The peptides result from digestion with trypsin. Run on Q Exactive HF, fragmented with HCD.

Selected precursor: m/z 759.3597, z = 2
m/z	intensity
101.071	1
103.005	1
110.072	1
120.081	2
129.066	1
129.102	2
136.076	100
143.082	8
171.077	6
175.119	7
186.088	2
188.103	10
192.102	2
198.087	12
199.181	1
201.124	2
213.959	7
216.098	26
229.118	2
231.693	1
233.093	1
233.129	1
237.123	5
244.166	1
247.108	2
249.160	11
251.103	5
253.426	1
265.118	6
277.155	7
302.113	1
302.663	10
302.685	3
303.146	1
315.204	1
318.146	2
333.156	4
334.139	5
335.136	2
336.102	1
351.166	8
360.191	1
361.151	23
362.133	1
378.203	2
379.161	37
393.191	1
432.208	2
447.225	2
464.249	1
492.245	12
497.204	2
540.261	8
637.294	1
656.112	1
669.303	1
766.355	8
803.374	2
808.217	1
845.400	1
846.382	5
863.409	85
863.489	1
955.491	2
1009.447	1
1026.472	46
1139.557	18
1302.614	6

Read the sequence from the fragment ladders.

The precursor ion (m/z 759.3597, charge 2+) has a neutral mass of 1516.705 Da.

From a start of water plus a proton (19.018), the y ions read from the C-terminal end:
y1 175.119: +156.101 = R
y3 393.191: +218.072 = a mass that would fit A + M(+15.99), or M + S
y4 540.261: +147.070 = F
y5 669.303: +129.042 = E
y6 766.355: +97.052 = P
y7 863.409: +97.054 = P
y8 1026.472: +163.063 = Y
y9 1139.557: +113.085 = L/I
y10 1302.614: +163.057 = Y
MH+ - last y ion: 215.10 = a mass that would fit N + T, or Q + S

b ions read from the N-terminal end; the starting point is a proton (1.007):
b2 216.098: +215.091 = a mass that would fit N + T, or Q + S
b3 379.161: +163.063 = Y
b4 492.245: +113.084 = L/I

Partial sequence: <215.091>YLYPPEF<218.072>R. Each L may be isoleucine.

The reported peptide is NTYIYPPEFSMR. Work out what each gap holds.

NT accounts for the 215.091 gap (calc. 215.091).
SM accounts for the 218.072 gap (calc. 218.073).
Whole peptide: calculated 1516.702 Da, measured 1516.705.

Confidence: 0.99
Interpreted peaks: {"136.08": "immonium Y", "863.41": "y7", "1026.47": "y8", "379.16": "b3", "216.10": "b2", "361.15": "b3-H2O", "1139.56": "y9", "198.09": "b2-H2O", "492.25": "b4", "249.16": "int YI-CO", "188.10": "a2", "766.36": "y6", "351.17": "a3", "540.26": "y4", "277.16": "int YI", "175.12": "y1", "1302.61": "y10", "265.12": "int TY", "237.12": "int TY-CO", "846.38": "y7-NH3", "432.21": "y7++", "247.11": "int TY-H2O", "120.08": "immonium F", "378.20": "int TYI", "362.13": "b3-NH3", "1009.45": "y8-NH3", "669.30": "y5", "845.40": "y7-H2O", "464.25": "a4", "360.19": "int TYI-H2O", "637.29": "b5-H2O", "393.19": "y3"}